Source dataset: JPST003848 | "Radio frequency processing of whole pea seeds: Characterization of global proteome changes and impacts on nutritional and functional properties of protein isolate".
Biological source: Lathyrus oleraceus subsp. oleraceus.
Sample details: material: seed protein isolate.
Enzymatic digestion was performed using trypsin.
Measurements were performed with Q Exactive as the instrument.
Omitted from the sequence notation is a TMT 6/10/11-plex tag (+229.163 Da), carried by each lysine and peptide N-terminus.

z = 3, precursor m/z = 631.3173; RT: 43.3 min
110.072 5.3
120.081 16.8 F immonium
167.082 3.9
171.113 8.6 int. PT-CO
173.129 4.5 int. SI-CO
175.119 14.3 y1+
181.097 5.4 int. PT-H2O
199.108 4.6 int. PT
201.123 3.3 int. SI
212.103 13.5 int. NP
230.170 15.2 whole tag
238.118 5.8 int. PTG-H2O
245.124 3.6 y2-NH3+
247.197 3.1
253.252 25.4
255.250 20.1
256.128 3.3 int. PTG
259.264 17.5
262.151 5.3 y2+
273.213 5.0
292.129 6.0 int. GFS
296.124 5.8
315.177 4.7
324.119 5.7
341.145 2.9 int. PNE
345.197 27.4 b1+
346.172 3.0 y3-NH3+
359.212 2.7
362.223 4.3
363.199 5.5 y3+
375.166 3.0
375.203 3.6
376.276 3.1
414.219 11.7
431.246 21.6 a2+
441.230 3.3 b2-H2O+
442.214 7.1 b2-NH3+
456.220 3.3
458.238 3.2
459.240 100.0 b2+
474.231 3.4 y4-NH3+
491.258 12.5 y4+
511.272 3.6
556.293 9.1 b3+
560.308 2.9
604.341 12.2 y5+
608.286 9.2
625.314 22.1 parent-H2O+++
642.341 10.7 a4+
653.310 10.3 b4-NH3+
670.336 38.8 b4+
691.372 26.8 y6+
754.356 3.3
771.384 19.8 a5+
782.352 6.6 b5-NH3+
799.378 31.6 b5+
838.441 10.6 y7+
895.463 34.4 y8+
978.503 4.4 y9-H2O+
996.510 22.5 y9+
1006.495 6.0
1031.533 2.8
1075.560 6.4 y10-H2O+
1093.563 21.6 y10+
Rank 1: DNPNEPTGFSIQTSR, very strong, 99%
PTMs: only the fixed ones | Chemical formula: C77[13C]4H127N22[15N]O29 | Calculated mass: 1890.9275 Da | Mass error: +1.4 ppm | Cleavages seen: 14 of 14 | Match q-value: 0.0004 | Species: Pisum sativum | Neutral mass: 1890.930 Da | Order taken from the database: none